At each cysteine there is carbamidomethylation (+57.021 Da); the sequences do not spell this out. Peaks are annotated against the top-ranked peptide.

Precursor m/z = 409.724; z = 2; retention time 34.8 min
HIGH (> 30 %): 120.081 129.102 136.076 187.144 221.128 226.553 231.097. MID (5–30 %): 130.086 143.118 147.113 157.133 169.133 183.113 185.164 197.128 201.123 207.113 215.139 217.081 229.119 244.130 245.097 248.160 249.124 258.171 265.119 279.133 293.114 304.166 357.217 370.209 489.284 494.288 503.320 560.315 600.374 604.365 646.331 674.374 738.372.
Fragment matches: no assignments
Ranked matches: none found
Observed mass: 817.433 Da

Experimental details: Sample organism: Fervidobacterium pennivorans DSM 9078. Experimental condition: strain: DSM 9078; genome: CP003260. The protein sample was treated with trypsin for digestion. Spectra were acquired on Orbitrap Exploris 480.